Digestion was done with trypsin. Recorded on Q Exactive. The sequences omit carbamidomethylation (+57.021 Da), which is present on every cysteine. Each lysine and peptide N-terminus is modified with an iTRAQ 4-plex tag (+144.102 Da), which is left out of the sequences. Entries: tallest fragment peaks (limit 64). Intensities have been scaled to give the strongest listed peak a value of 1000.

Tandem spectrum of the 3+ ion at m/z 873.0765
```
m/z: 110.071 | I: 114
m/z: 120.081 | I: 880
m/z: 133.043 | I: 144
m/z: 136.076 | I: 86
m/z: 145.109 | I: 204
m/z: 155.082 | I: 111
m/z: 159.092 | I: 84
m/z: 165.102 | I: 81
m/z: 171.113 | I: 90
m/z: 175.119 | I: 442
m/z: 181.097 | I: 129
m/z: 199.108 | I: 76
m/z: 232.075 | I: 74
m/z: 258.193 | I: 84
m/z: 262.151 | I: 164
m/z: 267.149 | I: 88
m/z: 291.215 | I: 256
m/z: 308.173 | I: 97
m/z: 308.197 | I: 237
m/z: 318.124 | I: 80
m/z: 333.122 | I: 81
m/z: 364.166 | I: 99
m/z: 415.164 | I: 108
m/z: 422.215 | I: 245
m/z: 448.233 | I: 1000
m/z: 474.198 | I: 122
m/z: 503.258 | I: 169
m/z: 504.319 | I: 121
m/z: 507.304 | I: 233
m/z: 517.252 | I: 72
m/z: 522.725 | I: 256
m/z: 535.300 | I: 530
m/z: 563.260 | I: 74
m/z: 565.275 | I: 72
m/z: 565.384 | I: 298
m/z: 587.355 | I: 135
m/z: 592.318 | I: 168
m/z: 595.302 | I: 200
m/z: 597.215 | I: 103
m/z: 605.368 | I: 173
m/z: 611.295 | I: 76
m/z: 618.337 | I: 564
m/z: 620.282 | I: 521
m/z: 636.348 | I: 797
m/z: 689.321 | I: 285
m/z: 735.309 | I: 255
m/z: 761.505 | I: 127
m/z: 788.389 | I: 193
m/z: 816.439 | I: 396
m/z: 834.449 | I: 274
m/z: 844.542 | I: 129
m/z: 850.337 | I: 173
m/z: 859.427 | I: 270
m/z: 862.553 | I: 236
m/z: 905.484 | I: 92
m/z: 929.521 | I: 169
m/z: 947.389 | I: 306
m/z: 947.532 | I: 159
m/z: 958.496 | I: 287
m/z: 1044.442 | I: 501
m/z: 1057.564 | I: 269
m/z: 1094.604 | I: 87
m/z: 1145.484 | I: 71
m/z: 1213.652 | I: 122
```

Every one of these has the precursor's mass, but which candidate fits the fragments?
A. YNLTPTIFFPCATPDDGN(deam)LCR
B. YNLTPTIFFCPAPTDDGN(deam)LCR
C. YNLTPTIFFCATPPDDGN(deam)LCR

C. How many b and y ions does each candidate match? 15 for A, 13 for B and 18 for C.

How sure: very strong, 99%
Peaks accounted for: 120.08 [immonium F]; 133.04 [immonium C(cam)]; 136.08 [immonium Y]; 145.11 [cleaved tag]; 171.11 [int(TP-CO)]; 175.12 [y1]; 181.10 [int(TP-H2O)]; 199.11 [int(TP)]; 232.08 [int(CA)]; 308.17 [b1]; 318.12 [y2-NH3]; 333.12 [int(CAT)]; 422.22 [b2]; 448.23 [y3]; 474.20 [y8^2]; 507.30 [a3]; 522.73 [y9^2]; 535.30 [b3]; 563.26 [y4]; 597.22 [int(PPDDGN(deam))]; 618.34 [b4-H2O]; 620.28 [y5]; 636.35 [b4]; 735.31 [y6]; 816.44 [b6-H2O]; 834.45 [b6]; 850.34 [y7]; 929.52 [b7-H2O]; 947.39 [y8]; 947.53 [b7]; 1044.44 [y9]; 1094.60 [b8]; 1145.48 [y10]